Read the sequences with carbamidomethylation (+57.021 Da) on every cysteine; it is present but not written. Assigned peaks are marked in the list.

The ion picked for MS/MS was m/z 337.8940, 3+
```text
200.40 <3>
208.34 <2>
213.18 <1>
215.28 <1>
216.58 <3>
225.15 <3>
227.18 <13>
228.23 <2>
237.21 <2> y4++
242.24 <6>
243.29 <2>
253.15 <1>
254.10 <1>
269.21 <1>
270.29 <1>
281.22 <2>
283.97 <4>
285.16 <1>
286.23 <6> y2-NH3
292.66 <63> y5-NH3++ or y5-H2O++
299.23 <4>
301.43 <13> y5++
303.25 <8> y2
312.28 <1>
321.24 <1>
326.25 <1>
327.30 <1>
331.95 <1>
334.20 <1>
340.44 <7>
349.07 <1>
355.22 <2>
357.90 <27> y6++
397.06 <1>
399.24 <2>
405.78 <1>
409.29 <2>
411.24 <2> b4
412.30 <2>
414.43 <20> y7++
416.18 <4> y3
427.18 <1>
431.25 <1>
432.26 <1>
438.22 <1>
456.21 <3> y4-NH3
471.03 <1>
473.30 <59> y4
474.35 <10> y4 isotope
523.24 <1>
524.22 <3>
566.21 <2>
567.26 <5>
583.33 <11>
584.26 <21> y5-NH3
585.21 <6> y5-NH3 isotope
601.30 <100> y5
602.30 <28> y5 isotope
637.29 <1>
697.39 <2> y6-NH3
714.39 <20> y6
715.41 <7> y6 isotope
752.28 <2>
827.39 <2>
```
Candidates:
1. AILIQGIKR [high]
Monoisotopic mass: 1010.6600 Da; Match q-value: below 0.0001; Protein: Uncharacterized methyltransferase YcgJ (ycgJ, O31474); Position in protein: 245-253; Neutral mass: 1010.660 Da; Residues whose order the peaks leave open: A1-I2, K8-R9

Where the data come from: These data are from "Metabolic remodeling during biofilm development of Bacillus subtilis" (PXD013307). The sample was obtained from Bacillus subtilis subsp. subtilis NCIB 3610 = ATCC 6051 = DSM 10. Experimental condition: strain: NCIB 3610; material: pellicle biofilm cells; time: 28 h. Protease for the digest: trypsin. Frag. method: HCD. Low-resolution MS/MS; allow 0.5 m/z on fragment masses.